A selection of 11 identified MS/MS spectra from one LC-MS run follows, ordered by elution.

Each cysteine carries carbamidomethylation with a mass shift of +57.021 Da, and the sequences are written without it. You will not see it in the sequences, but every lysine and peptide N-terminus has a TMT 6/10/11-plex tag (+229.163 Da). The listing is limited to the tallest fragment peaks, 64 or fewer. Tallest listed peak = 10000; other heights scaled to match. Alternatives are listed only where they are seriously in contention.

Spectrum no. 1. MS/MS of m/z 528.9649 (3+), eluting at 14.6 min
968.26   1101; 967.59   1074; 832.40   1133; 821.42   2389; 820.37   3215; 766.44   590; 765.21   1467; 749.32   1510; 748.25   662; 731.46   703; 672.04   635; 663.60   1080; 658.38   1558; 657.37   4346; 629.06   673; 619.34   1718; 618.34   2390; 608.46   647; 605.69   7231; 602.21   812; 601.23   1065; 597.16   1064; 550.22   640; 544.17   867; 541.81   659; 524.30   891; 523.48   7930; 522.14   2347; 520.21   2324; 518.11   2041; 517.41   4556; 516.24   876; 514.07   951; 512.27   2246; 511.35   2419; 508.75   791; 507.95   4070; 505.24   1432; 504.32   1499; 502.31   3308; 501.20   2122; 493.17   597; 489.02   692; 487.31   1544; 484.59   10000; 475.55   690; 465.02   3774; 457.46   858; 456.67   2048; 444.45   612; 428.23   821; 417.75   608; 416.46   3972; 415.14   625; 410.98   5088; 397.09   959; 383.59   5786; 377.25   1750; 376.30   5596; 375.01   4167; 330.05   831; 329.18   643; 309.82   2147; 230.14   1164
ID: VSQLYM(ox)NQK
Conf.: 99%
Cleavages seen: 7 of 8
Peak identities:
309.82	y3^2
329.18	b1
376.30	y1
377.25	y1 iso1
383.59	y4^2
410.98	b5^2
465.02	y5^2
484.59	b6^2
487.31	y2-17
504.32	y2
516.24	a3
544.17	b3
605.69	b8^2
618.34	y3
629.06	y8^2
657.37	b4
658.38	b4 iso1
820.37	b5
967.59	b6

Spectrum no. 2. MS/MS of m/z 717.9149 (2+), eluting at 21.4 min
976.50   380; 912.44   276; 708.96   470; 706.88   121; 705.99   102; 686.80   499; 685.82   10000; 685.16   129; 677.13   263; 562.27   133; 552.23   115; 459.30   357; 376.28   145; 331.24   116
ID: TQPM(ox)GLWK
Conf.: 90%
Cleavages seen: 4 of 7
Peak identities:
331.24	b1
376.28	y1
459.30	b2
562.27	y2
708.96	precursor-18^2
976.50	y6

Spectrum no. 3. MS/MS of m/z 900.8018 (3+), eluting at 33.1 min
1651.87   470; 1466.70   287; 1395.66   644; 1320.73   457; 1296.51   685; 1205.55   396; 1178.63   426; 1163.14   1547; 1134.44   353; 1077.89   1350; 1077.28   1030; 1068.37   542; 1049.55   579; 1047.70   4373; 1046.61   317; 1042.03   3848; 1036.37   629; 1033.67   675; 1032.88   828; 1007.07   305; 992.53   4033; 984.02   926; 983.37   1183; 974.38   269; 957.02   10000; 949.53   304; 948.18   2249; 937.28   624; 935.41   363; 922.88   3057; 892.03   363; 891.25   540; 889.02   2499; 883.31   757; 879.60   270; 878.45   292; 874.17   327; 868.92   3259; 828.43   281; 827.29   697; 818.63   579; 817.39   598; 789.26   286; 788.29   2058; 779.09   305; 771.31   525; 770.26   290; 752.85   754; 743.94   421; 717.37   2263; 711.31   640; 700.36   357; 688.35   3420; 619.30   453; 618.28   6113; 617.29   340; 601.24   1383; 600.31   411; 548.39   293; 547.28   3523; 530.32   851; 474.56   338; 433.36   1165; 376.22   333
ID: TAGTQPYVGTDTTENFAVANGK
Conf.: 99%
Cleavages seen: 14 of 21
Peak identities:
376.22	y1
433.36	y2
530.32	y3-17
547.28	y3
548.39	y3 iso1
600.31	y4-18
601.24	y4-17
618.28	y4
619.30	y4 iso1
688.35	b5
700.36	y5-17
711.31	b12^2
717.37	y5
752.85	b13-18^2
771.31	y6-17
788.29	y6
789.26	y6 iso1
817.39	b14-18^2
827.29	y14^2
883.31	b15^2
935.41	y7
948.18	b16-18^2 or b7
957.02	b16^2
983.37	b17-18^2
992.53	b17^2
1007.07	y17^2
1032.88	b18-18^2
1042.03	b18^2
1047.70	b8
1049.55	y8
1077.89	b19^2
1134.44	b20^2
1163.14	b21^2
1178.63	y9
1205.55	b10
1320.73	b11
1651.87	b14

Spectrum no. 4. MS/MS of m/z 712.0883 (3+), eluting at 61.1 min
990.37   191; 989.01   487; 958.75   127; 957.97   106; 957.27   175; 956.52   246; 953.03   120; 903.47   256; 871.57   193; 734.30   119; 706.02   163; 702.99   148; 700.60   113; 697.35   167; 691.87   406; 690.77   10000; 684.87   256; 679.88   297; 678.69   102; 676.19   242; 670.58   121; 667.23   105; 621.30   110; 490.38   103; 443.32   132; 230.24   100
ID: VSVTIRPGM(ox)TLLMNK
Conf.: 90%
Cleavages seen: 1 of 14
Peak identities:
903.47	y14^2

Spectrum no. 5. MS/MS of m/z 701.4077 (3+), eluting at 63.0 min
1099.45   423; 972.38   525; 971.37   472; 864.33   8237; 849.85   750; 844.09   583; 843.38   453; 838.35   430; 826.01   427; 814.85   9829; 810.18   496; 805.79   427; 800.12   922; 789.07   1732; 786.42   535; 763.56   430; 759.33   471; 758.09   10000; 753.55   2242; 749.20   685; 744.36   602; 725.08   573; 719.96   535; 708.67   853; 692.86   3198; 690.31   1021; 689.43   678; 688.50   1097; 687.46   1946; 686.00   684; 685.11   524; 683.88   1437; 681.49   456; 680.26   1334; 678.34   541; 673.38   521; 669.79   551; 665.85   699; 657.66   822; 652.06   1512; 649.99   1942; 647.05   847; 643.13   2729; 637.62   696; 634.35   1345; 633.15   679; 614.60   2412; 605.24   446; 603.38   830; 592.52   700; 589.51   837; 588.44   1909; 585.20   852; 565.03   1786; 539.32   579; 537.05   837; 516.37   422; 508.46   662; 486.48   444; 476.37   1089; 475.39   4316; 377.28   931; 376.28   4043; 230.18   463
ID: AQGVEEGATETLVLVK
Conf.: 90%
Cleavages seen: 9 of 15
Peak identities:
376.28	y1
377.28	y1 iso1
475.39	y2
476.37	y2 iso1
537.05	b9^2
585.20	b4
588.44	y3
589.51	y3 iso1
652.06	b11^2
687.46	y4
688.50	y4 iso1
708.67	b12^2
758.09	b13^2
800.12	y13-18^2
814.85	b14^2
843.38	b6
864.33	b15^2
971.37	b8

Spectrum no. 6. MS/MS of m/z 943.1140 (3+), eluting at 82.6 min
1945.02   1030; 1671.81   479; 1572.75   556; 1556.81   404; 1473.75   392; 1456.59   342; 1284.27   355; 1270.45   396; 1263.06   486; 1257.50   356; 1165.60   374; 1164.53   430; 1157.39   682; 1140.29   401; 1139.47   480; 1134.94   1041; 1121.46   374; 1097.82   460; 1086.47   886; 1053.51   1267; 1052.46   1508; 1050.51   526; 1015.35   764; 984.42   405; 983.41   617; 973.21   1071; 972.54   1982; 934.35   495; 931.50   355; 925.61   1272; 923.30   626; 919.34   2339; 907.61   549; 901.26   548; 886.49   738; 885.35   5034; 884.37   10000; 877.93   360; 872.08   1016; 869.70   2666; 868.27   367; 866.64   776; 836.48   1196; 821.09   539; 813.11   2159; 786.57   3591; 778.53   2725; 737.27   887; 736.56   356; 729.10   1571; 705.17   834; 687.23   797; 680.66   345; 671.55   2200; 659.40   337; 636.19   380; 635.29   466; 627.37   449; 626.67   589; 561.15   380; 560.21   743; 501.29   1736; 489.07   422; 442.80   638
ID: YCVGDEVSM(ox)ADVCLVPQVANAER
Conf.: 90%
Cleavages seen: 9 of 22
Peak identities:
442.80	y8^2
489.07	y4
560.21	y5
659.40	y6
737.27	b11^2
786.57	b12^2
884.37	y8
885.35	y8 iso1
972.54	b15^2
983.41	y9
984.42	y9 iso1
1052.46	b7
1053.51	b7 iso1
1121.46	b8-18
1134.94	b18^2
1139.47	b8
1140.29	b8 iso1
1671.81	y15-17

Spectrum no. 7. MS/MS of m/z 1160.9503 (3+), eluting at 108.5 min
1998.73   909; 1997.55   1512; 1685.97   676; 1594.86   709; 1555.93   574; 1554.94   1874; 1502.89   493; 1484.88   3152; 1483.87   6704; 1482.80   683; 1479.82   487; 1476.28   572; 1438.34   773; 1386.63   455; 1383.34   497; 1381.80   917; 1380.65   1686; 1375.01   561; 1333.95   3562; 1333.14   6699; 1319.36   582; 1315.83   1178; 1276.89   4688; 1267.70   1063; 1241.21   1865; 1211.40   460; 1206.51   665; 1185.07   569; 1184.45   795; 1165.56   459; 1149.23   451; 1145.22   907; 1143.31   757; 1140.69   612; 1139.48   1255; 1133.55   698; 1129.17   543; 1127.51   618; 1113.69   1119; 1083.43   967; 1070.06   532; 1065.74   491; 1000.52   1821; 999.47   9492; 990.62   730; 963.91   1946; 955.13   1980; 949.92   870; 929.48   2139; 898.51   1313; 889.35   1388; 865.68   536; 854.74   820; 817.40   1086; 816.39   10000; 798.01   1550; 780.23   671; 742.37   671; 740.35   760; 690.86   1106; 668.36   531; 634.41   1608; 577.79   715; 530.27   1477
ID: NADLHSGTELIVDNSMAPASDLALPLETK
Conf.: 99%
Cleavages seen: 19 of 28
Peak identities:
530.27	b3
577.79	b9^2
634.41	b10^2
690.86	b11^2
740.35	b12^2
742.37	y12^2
780.23	b5
798.01	b13^2
816.39	y5
817.40	y5 iso1
854.74	b14^2
889.35	b15-18^2
898.51	b15^2
929.48	y6
955.13	b16-18^2
963.91	b16^2
990.62	b17-18^2
999.47	b17^2
1083.43	b19^2
1113.69	y8
1184.45	b21^2
1241.21	b22^2
1267.70	b10 or b23-18^2
1276.89	b23^2
1315.83	y10
1333.14	b24^2
1380.65	b11
1386.63	y11
1438.34	b26^2
1476.28	y26^2
1479.82	b12
1483.87	y12
1484.88	y12 iso1
1502.89	b27^2
1554.94	y13
1555.93	y13 iso1
1594.86	b13
1685.97	y14

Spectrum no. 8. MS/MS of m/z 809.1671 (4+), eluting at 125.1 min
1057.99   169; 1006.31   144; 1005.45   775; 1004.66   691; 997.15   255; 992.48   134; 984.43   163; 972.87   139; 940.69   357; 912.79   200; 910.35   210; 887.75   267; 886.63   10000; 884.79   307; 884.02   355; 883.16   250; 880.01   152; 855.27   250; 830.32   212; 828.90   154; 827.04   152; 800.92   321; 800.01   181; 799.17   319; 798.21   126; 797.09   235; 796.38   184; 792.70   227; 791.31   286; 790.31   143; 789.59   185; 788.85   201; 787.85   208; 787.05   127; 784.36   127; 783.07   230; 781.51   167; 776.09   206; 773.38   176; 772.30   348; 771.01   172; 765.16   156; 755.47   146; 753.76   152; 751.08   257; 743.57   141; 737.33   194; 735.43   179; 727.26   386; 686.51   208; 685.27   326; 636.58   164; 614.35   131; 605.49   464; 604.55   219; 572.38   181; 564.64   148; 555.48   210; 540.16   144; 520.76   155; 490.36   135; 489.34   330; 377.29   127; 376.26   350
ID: DVQLSGPGGSVQDGAPDLYTYFTM(ox)LK
Conf.: 90%
Cleavages seen: 7 of 25
Peak identities:
376.26	y1
377.29	y1 iso1
489.34	y2
490.36	y2 iso1
685.27	b4
772.30	b5
773.38	b5 iso1
883.16	y13^2
940.69	y14^2
1004.66	y15^2

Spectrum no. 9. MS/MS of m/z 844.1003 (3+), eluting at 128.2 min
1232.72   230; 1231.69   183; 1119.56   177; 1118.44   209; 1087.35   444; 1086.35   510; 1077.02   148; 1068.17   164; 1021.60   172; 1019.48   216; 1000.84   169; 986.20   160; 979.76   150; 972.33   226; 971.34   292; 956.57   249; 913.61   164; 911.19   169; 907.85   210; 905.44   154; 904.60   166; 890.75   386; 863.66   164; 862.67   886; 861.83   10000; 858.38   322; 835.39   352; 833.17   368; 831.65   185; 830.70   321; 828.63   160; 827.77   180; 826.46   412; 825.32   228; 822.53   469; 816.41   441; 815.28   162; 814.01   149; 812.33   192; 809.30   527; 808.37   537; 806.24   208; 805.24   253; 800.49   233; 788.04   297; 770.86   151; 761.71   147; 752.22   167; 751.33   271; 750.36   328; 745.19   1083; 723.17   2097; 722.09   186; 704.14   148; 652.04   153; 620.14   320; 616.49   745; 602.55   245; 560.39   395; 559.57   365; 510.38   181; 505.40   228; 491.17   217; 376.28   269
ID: AEDFIVDVINVDYGMEDK
Conf.: 90%
Cleavages seen: 8 of 17
Peak identities:
491.17	y2
616.49	b9^2
620.14	y3
723.17	b11^2
808.37	y5
861.83	b13^2
971.34	y6
972.33	y6 iso1
1019.48	b7
1086.35	y7
1087.35	y7 iso1
1118.44	b8
1119.56	b8 iso1

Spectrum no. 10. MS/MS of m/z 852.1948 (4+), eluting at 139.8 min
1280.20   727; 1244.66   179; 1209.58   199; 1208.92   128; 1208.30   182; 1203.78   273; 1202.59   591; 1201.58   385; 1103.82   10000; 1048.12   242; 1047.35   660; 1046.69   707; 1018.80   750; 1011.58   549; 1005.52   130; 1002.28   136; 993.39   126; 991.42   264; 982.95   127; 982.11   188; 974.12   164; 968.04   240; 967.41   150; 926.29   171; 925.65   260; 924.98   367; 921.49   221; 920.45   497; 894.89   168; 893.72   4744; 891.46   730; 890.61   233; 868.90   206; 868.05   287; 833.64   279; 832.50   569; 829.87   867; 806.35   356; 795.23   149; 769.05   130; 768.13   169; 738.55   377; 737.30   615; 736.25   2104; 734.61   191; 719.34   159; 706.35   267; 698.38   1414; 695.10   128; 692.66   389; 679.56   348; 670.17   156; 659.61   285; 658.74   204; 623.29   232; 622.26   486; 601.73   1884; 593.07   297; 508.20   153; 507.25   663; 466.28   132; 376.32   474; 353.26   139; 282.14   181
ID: DYLMSTHFWGPVANWGLPIAAINDMK
Conf.: 99%
Cleavages seen: 9 of 25
Peak identities:
376.32	y1
507.25	y2
601.73	y9^2
622.26	y3
623.29	y3 iso1
736.25	y4
737.30	y4 iso1
868.05	b13^2
920.45	y6
924.98	b14^2
991.42	y7
1201.58	y9

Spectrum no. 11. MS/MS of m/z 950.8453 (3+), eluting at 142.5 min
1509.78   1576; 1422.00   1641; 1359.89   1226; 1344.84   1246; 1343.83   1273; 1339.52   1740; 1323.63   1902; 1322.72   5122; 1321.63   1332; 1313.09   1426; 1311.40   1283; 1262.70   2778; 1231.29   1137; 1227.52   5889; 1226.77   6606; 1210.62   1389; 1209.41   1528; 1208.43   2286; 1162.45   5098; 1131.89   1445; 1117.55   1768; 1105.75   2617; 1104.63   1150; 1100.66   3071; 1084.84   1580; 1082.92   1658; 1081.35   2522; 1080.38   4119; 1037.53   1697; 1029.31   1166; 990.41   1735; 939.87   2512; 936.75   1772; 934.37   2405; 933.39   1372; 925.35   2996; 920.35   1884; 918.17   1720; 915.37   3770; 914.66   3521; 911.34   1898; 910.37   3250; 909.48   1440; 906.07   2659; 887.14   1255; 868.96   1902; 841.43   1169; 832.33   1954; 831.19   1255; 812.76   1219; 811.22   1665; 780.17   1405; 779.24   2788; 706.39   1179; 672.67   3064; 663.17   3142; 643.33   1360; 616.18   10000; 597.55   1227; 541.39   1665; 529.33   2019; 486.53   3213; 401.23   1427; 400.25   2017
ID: VSCSPASAQLLSVLQGLMHLEPAGR
Conf.: 99%
Cleavages seen: 14 of 24
Peak identities:
400.25	y4
529.33	y5
663.17	b4
779.24	y7
780.17	y7 iso1
811.22	y15^2
831.19	b6
841.43	y24^3
910.37	y8
911.34	y8 iso1
914.66	b16^2
918.17	b7
1080.38	y10
1081.35	y10 iso1
1117.55	b9
1208.43	y11
1209.41	y11 iso1
1321.63	y12

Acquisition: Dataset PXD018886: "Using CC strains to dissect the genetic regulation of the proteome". Sample species: Mus musculus. Sample conditions: material: liver; strain: Collaborative Cross inbred strains (mixed); mixed: 10 Collaborative Cross mice of both sexes plus pooled reference channel. Protease for the digest: trypsin. Instrument: Orbitrap Fusion Lumos; fragmentation: CID. MS2 resolution: low (0.5 m/z tolerance).